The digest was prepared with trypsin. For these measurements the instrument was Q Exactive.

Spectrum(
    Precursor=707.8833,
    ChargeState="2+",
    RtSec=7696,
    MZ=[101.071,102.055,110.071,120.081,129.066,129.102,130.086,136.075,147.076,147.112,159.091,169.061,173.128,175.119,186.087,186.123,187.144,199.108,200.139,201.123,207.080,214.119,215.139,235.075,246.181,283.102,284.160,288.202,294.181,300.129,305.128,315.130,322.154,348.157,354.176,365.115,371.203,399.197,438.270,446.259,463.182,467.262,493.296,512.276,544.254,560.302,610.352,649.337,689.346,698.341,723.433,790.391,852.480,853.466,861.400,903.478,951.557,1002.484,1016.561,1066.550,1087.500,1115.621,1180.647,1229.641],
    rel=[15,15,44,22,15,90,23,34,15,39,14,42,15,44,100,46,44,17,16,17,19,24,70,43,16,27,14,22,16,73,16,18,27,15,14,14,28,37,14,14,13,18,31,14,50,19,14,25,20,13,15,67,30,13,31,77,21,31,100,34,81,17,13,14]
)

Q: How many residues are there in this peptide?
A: It has 13 residues.

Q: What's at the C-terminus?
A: Lysine (K).

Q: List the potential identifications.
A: GQNVLLTENAEVK (high, 99%)

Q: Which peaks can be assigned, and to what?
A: y1 at 147.112; y2 at 246.181; y4 at 446.259; y5 at 560.302; y6 at 689.346; y7 at 790.391; y8 at 903.478; y9 at 1016.561; y10 at 1115.621; b2 at 186.087; b3 at 300.129; b4 at 399.197; b5 at 512.276; y1-H2O at 129.102; y1-NH3 at 130.086; b2-NH3 at 169.061; b3-NH3 at 283.102; a4 at 371.203; int(ENA) at 315.130; Imm-Q at 101.071; Imm-E at 102.055